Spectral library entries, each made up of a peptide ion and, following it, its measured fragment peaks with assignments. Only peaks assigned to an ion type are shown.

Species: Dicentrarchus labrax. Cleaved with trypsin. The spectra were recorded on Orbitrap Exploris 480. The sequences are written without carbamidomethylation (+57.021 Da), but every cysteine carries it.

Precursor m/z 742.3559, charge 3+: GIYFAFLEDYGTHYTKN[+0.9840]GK
120.081 24 F immonium
129.102 11 y1-H2O
136.075 100 Y immonium
143.118 45 a2
147.113 5 y1
171.112 12 b2
191.118 8 int FA-CO
204.134 25 y2
219.112 14 int FA
233.164 7 int FL-CO
261.160 5 int FL
283.144 25 int YF-CO
311.139 14 int YF
319.161 24 y3
334.176 16 b3
358.161 4 int LED
366.181 6 int FAF
382.175 10 int YFA
548.302 6 y5
585.285 6 y10²⁺
642.799 4 y11²⁺
698.310 4 y12-H2O²⁺
707.317 9 y12²⁺
711.367 8 y6
763.858 14 y13²⁺
837.392 15 y14²⁺
848.430 4 y7
863.909 4 y15-H2O²⁺
872.914 17 y15²⁺
946.445 10 y16²⁺
949.470 5 y8
1006.492 10 y9
1027.981 4 y17²⁺
1169.555 9 y10
1284.583 9 y11
1413.633 9 y12
1526.714 4 y13
Confidence in the match: 99%

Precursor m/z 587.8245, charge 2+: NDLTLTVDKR
175.119 24 y1
187.144 7 int LT-CO
201.123 5 int TV
202.082 19 a2
215.139 10 int LT
230.077 77 b2
303.214 72 y2
315.167 5 a3
325.150 4 b3-H2O
326.134 6 b3-NH3
343.161 35 b3
366.226 5 y6²⁺
416.748 7 y7²⁺
418.242 8 y3
426.197 18 b4-H2O
444.207 16 b4
473.290 11 y8²⁺
517.310 12 y4
530.806 6 y9²⁺
578.823 5 precursor-H2O²⁺
579.318 8 precursor-NH3²⁺
618.357 51 y5
731.440 62 y6
815.466 5 y7-NH3
832.488 100 y7
945.573 28 y8
1060.600 4 y9
Confidence in the match: 99%

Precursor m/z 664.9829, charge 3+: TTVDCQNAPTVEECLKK
129.102 28 y1-H2O
130.086 49 y1-NH3
133.043 9 C(cam) immonium
147.113 16 y1
175.106 55 a2
185.092 35 b2-H2O
203.103 54 b2
275.208 7 y2
276.065 10 int DC
284.160 17 b3-H2O
289.096 11 int CQ
474.178 8 int CQNA
518.167 10 int DCQN
548.327 10 y4
552.292 33 y9²⁺
677.365 13 y5
788.876 9 y13²⁺
789.387 12 y6-NH3
806.409 26 y6
846.391 15 y14²⁺
895.928 8 y15²⁺
896.424 11 y15²⁺ isotope
905.476 17 y7
1006.522 18 y8
1085.568 10 y9-H2O
1103.576 100 y9
1174.612 17 y10
1288.662 14 y11
Confidence in the match: 99%